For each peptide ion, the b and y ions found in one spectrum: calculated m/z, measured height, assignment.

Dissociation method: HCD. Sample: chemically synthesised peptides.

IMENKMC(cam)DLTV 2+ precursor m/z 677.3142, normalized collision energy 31
1) 118.086; 13 [y1]
2) 219.134; 100 [y2]
3) 245.132; 50 [b2]
4) 332.218; 2 [y3]
5) 374.174; 7 [b3]
6) 374.180; 7 [b6(2+)]
7) 454.195; 2 [b7(2+)]
8) 488.217; 7 [b4]
9) 511.709; 34 [b8(2+)]
10) 568.251; 2 [b9(2+)]
11) 616.312; 7 [b5]
12) 618.775; 12 [b10(2+)]
13) 747.353; 12 [b6]
14) 866.411; 6 [y7]
15) 907.383; 10 [b7]
16) 980.454; 14 [y8]
17) 1022.410; 57 [b8]
18) 1109.497; 36 [y9]
19) 1135.495; 27 [b9]
20) 1240.537; 10 [y10]

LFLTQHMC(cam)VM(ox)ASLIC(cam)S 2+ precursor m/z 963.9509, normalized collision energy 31
1) 261.160; 36 [b2]
2) 266.081; 100 [y2]
3) 374.244; 6 [b3]
4) 379.165; 17 [y3]
5) 516.244; 5 [b8(2+)]
6) 565.778; 13 [b9(2+)]
7) 639.296; 37 [b10(2+)]
8) 674.814; 12 [b11(2+)]
9) 718.330; 20 [b12(2+)]
10) 740.409; 18 [b6]
11) 871.449; 23 [b7]
12) 1031.480; 28 [b8]
13) 1130.549; 38 [b9]
14) 1277.584; 12 [b10]
15) 1348.621; 12 [b11]
16) 1435.653; 15 [b12]
17) 1548.737; 12 [b13]
18) 1661.821; 9 [b14]

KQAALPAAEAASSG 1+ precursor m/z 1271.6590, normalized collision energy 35
1) 250.103; 2 [y3]
2) 257.161; 13 [b2]
3) 321.140; 1 [y4]
4) 328.198; 13 [b3]
5) 392.178; 3 [y5]
6) 399.235; 20 [b4]
7) 512.319; 100 [b5]
8) 521.220; 4 [y6]
9) 592.257; 4 [y7]
10) 609.372; 10 [b6]
11) 680.409; 21 [b7]
12) 751.446; 24 [b8]
13) 760.347; 85 [y9]
14) 873.431; 11 [y10]
15) 880.489; 24 [b9]
16) 951.526; 17 [b10]
17) 1022.563; 17 [b11]
18) 1109.595; 8 [b12]
19) 1143.564; 1 [y13]
20) 1196.627; 4 [b13]

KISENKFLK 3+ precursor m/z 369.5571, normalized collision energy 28
1) 147.113; 60 [y1]
2) 204.136; 4 [y3(2+)]
3) 242.186; 9 [b2]
4) 260.197; 29 [y2]
5) 268.184; 5 [y4(2+)]
6) 325.205; 23 [y5(2+)]
7) 329.218; 6 [b3]
8) 350.703; 1 [b6(2+)]
9) 389.727; 4 [y6(2+)]
10) 407.265; 52 [y3]
11) 424.237; 11 [b7(2+)]
12) 433.243; 100 [y7(2+)]
13) 458.261; 18 [b4]
14) 480.779; 8 [b8(2+)]
15) 489.785; 46 [y8(2+)]
16) 535.360; 15 [y4]
17) 572.304; 7 [b5]
18) 649.403; 17 [y5]
19) 700.399; 6 [b6]
20) 778.446; 12 [y6]
21) 847.467; 4 [b7]
22) 865.478; 35 [y7]

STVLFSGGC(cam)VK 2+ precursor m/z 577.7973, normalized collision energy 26
1) 147.113; 4 [y1]
2) 189.087; 13 [b2]
3) 246.181; 1 [y2]
4) 288.155; 31 [b3]
5) 377.681; 2 [y7(2+)]
6) 401.239; 18 [b4]
7) 406.212; 1 [y3]
8) 434.223; 2 [y8(2+)]
9) 463.233; 4 [y4]
10) 483.758; 5 [y9(2+)]
11) 520.255; 21 [y5]
12) 534.281; 1 [y10(2+)]
13) 548.308; 3 [b5]
14) 607.287; 57 [y6]
15) 635.340; 1 [b6]
16) 692.361; 1 [b7]
17) 754.355; 100 [y7]
18) 867.439; 60 [y8]
19) 966.508; 19 [y9]
20) 1008.482; 1 [b10]

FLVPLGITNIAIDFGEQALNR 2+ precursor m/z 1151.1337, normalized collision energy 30
1) 175.119; 17 [y1]
2) 261.160; 80 [b2]
3) 289.162; 7 [y2]
4) 360.228; 14 [b3]
5) 402.246; 12 [y3]
6) 457.281; 9 [b4]
7) 473.283; 14 [y4]
8) 601.342; 12 [y5]
9) 627.386; 14 [b6]
10) 787.406; 24 [y7]
11) 934.474; 49 [y8]
12) 971.523; 82 [y18(2+)]
13) 1021.057; 9 [y19(2+)]
14) 1049.501; 70 [y9]
15) 1162.585; 38 [y10]
16) 1233.622; 100 [y11]
17) 1346.706; 23 [y12]
18) 1460.749; 27 [y13]
19) 1561.797; 60 [y14]
20) 1942.039; 13 [y18]

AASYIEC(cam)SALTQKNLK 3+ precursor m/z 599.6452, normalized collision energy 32
1) 143.081; 83 [b2]
2) 147.113; 32 [y1]
3) 230.114; 38 [b3]
4) 260.197; 12 [y2]
5) 366.224; 5 [y6(2+)]
6) 374.240; 20 [y3]
7) 393.177; 4 [b4]
8) 422.766; 3 [y7(2+)]
9) 458.285; 4 [y8(2+)]
10) 501.801; 9 [y9(2+)]
11) 502.335; 20 [y4]
12) 506.261; 3 [b5]
13) 581.816; 58 [y10(2+)]
14) 630.393; 19 [y5]
15) 646.337; 97 [y11(2+)]
16) 702.879; 100 [y12(2+)]
17) 731.441; 47 [y6]
18) 784.411; 31 [y13(2+)]
19) 827.927; 66 [y14(2+)]
20) 844.525; 30 [y7]
21) 915.562; 17 [y8]
22) 1002.594; 32 [y9]
23) 1162.625; 28 [y10]
24) 1291.667; 23 [y11]
25) 1404.752; 3 [y12]

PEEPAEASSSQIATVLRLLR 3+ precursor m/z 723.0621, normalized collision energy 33
1) 175.119; 12 [y1]
2) 227.103; 74 [b2]
3) 356.145; 68 [b3]
4) 453.198; 2 [b4]
5) 524.235; 3 [b5]
6) 591.888; 2 [y10(2+)]
7) 635.404; 3 [y11(2+)]
8) 653.278; 3 [b6]
9) 678.920; 8 [y12(2+)]
10) 722.436; 19 [y13(2+)]
11) 757.954; 28 [y14(2+)]
12) 822.476; 14 [y15(2+)]
13) 857.994; 12 [y16(2+)]
14) 906.521; 100 [y17(2+)]
15) 971.042; 17 [y18(2+)]
16) 1035.563; 7 [y19(2+)]

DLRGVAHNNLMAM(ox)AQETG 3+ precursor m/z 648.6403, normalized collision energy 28
1) 177.087; 47 [y2]
2) 229.118; 18 [b2]
3) 306.130; 13 [y3]
4) 432.228; 20 [b8(2+)]
5) 489.249; 18 [b9(2+)]
6) 545.791; 36 [b10(2+)]
7) 611.311; 40 [b11(2+)]
8) 646.830; 68 [b12(2+)]
9) 720.348; 100 [b13(2+)]
10) 755.866; 47 [b14(2+)]
11) 819.896; 40 [b15(2+)]
12) 884.417; 39 [b16(2+)]

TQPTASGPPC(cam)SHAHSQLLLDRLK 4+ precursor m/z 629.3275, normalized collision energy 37
1) 147.113; 12 [y1]
2) 208.653; 3 [y3(2+)]
3) 230.114; 100 [b2]
4) 260.197; 5 [y2]
5) 379.250; 4 [y6(2+)]
6) 416.298; 36 [y3]
7) 531.325; 18 [y4]
8) 592.318; 6 [y15(3+)]
9) 611.867; 6 [y10(2+)]
10) 624.668; 28 [y16(3+)]
11) 643.676; 5 [y17(3+)]
12) 644.409; 43 [y5]
13) 672.686; 5 [y18(3+)]
14) 696.365; 6 [y19(3+)]
15) 715.915; 4 [y12(2+)]
16) 757.493; 44 [y6]
17) 759.431; 5 [y13(2+)]
18) 762.399; 5 [y21(3+)]
19) 839.446; 13 [y14(2+)]
20) 870.577; 25 [y7]
21) 887.973; 67 [y15(2+)]
22) 936.499; 58 [y16(2+)]
23) 965.010; 39 [y17(2+)]
24) 998.636; 13 [y8]
25) 1008.526; 37 [y18(2+)]
26) 1044.044; 31 [y19(2+)]
27) 1085.668; 29 [y9]
28) 1094.568; 27 [y20(2+)]
29) 1222.727; 24 [y10]
30) 1293.764; 16 [y11]
31) 1430.823; 6 [y12]
32) 1517.855; 8 [y13]
33) 1774.938; 4 [y15]

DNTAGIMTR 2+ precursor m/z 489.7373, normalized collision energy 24
1) 175.119; 100 [y1]
2) 230.077; 39 [b2]
3) 331.125; 15 [b3]
4) 407.207; 26 [y3]
5) 520.291; 8 [y4]
6) 577.313; 74 [y5]
7) 648.350; 32 [y6]
8) 749.397; 31 [y7]
9) 804.356; 17 [b8]